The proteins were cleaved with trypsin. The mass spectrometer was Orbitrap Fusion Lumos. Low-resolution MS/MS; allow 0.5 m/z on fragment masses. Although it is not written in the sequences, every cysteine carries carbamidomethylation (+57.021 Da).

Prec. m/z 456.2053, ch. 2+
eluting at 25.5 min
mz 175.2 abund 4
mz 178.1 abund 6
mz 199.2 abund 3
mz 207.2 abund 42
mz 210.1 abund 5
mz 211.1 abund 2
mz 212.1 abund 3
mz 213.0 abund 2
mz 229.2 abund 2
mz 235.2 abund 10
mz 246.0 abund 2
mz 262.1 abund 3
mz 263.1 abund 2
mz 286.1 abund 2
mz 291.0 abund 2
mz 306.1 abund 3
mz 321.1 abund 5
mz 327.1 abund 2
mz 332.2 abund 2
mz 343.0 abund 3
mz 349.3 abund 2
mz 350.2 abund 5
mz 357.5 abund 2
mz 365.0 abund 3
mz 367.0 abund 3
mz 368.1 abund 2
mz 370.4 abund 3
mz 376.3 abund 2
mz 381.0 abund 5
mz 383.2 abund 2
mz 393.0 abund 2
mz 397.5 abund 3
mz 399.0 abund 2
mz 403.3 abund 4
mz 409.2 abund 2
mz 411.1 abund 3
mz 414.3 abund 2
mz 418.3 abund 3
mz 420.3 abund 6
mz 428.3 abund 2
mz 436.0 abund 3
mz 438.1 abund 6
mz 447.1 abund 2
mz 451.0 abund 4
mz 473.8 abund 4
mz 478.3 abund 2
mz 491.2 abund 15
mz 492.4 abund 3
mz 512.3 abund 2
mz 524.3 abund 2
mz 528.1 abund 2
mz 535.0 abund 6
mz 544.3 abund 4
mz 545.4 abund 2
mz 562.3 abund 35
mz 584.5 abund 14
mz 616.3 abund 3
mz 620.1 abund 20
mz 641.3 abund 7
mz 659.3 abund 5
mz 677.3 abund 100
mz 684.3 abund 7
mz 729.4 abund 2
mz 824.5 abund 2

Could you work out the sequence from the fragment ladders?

Precursor record: m/z 456.2053 | charge 2+ | neutral mass 910.396 Da.

Series: y; read from: C-terminus; start: water plus a proton (19.018):
y1 175.2: +156.2 = R
y3 420.3: +245.1 = possibly M + N
y4 491.2: +70.9 = A
y5 562.3: +71.1 = A
y6 677.3: +115.0 = D
y7 824.5: +147.2 = F
Subtracting the last y ion from MH+: 86.9 = S

The b series is read from the N-terminus and starts from a proton (1.007):
b2 235.2: +234.2 = possibly A + Y, or F + S, or H + P, or M(+15.99) + S
b3 350.2: +115.0 = D

These singly charged ions give only part of the sequence: SFDAA[gap 245.1]R.

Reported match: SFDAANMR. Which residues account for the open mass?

The gap of 245.1 is NM, calculated 245.083.
Its calculated mass is 910.397 Da, and the precursor gives 910.396.

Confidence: 99%
Peak annotations: y1 = 175.2, a2 = 207.2, b2 = 235.2, b3-H2O = 332.2, b3 = 350.2, y3 = 420.3, y4 = 491.2, y5 = 562.3, y6-H2O = 659.3, y6 = 677.3, y7 = 824.5